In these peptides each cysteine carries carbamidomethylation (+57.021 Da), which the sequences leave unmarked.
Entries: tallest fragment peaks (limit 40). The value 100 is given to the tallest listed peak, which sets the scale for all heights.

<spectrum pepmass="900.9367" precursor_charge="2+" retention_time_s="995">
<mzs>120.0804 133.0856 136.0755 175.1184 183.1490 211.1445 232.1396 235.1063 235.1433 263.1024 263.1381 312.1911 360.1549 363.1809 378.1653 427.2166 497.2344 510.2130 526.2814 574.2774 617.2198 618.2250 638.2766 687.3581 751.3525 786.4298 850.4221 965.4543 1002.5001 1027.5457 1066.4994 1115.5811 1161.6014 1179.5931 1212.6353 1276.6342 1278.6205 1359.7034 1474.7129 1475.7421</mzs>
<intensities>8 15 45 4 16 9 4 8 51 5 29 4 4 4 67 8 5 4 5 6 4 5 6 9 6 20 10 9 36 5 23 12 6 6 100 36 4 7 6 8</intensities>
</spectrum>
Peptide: YVDFPITDVLQM[Oxidation]MGR
Confidence: moderate
Not ruled out: YVDFPITDVLQMM[Oxidation]GR (very low)
The site of the modification is ambiguous.
Neutral mass: 1799.859 Da
Annotation, assuming the first:
- 175.12: y1+
- 232.14: y2+
- 363.18: y3+
- 510.21: y4+
- 638.28: y5+
- 751.35: y6+
- 850.42: y7+
- 965.45: y8+
- 1066.50: y9+
- 1179.59: y10+
- 1276.63: y11+
- 263.14: b2+
- 378.17: b3+
- 574.28: y5-CH4SO+
- 687.36: y6-CH4SO+
- 786.43: y7-CH4SO+
- 1002.50: y9-CH4SO+
- 1115.58: y10-CH4SO+
- 1212.64: y11-CH4SO+
- 1359.70: y12-CH4SO+
- 360.15: b3-H2O+
- 235.14: a2+
- 183.15: internal-PI-CO
- 211.14: internal-PI
- 235.11: internal-DF-CO
- 263.10: internal-DF
- 312.19: internal-PIT
- 427.22: internal-PITD
- 526.28: internal-PITDV
- 120.08: imm. F
- 136.08: imm. Y

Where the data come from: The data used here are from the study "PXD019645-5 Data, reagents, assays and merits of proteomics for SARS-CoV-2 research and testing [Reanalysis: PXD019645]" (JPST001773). Digest: trypsin. Run on Orbitrap Fusion Lumos.